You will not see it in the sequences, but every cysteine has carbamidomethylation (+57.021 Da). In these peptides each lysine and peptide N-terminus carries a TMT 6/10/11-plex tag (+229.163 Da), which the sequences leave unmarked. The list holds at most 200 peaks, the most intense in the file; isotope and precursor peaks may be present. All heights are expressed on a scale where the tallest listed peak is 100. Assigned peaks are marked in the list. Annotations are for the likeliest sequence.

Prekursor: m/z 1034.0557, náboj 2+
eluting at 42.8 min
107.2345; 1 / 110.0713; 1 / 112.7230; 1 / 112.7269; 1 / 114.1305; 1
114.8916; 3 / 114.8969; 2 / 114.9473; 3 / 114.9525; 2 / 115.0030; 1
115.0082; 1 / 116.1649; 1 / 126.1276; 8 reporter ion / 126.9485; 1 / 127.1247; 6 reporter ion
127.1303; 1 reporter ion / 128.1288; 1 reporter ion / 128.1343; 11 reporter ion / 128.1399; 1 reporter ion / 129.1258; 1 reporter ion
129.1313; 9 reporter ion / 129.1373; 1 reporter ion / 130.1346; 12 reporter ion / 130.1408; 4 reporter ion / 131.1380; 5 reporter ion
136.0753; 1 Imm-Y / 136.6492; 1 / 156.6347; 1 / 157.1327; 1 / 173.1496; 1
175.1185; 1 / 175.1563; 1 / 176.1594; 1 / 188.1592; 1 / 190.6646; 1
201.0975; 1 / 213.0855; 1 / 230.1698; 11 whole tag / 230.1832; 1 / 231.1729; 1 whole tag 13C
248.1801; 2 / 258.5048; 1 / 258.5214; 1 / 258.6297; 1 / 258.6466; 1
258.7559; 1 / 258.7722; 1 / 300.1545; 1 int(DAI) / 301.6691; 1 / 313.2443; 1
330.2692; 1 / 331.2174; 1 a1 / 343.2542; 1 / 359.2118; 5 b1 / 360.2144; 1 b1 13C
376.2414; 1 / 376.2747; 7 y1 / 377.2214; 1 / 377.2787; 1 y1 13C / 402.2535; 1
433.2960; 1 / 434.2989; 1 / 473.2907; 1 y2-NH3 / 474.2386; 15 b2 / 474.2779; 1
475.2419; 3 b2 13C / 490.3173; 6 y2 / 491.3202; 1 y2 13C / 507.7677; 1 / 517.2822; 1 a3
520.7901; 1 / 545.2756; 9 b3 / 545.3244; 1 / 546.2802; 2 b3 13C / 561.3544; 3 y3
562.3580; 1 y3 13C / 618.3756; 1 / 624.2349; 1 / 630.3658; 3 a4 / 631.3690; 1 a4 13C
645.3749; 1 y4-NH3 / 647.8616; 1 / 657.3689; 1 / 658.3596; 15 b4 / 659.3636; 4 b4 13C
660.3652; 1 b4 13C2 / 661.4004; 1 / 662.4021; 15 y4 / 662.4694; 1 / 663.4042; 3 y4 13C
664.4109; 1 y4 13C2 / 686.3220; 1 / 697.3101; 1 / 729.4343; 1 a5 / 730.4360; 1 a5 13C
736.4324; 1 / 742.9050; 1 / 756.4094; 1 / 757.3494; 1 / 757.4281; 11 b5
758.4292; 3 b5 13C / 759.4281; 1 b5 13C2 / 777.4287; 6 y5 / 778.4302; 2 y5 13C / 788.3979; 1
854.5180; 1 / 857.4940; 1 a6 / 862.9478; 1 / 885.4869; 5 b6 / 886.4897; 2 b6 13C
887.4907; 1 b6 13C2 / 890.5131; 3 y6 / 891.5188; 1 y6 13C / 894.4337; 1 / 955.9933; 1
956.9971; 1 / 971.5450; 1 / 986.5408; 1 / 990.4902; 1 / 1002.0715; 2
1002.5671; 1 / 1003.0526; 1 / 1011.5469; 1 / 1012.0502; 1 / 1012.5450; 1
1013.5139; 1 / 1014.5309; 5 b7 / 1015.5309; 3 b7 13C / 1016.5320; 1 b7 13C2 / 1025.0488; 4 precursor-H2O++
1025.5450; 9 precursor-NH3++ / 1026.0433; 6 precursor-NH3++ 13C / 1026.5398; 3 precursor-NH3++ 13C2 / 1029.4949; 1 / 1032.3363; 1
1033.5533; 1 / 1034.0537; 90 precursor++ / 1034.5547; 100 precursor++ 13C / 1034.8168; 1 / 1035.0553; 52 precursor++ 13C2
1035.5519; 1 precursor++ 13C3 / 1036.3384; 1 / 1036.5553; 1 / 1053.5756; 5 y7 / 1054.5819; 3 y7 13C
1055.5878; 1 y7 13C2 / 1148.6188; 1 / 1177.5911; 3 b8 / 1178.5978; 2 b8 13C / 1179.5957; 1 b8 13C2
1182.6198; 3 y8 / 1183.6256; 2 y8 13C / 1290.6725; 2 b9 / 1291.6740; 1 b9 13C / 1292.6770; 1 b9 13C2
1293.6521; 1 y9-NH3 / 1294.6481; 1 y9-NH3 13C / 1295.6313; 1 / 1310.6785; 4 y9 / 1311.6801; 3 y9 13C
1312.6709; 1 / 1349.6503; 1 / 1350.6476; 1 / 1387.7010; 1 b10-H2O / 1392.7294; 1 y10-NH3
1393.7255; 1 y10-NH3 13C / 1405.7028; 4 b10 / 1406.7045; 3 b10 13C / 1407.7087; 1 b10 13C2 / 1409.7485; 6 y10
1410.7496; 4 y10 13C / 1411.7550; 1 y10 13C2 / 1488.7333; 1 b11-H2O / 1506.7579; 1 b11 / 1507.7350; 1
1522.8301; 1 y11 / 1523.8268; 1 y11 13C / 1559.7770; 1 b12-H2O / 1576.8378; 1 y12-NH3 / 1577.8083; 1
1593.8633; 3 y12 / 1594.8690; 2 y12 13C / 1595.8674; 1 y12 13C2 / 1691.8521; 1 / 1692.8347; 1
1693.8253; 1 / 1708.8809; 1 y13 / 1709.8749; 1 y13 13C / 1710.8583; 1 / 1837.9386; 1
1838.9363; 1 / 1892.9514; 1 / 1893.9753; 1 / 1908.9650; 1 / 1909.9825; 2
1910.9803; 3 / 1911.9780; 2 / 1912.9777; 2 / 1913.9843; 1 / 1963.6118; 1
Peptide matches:
  EDAIVQEYIDTANK - 0.99
Monoisotopic mass: 2066.0937 Da
Share of listed intensity explained: 89%
Cleavages seen: 13 of 13
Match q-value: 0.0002
Organism: Oceanidesulfovibrio marinus
Precursor neutral mass: 2066.097 Da
Residues the ladder does not order: none

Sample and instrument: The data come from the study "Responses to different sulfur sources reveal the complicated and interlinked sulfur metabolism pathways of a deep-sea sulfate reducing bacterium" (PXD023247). Sample origin: Oceanidesulfovibrio marinus. Experimental condition: run type: fraction series; strain: CS1; material: cells. The digesting enzyme was trypsin. Acquisition: HCD on Q Exactive Plus.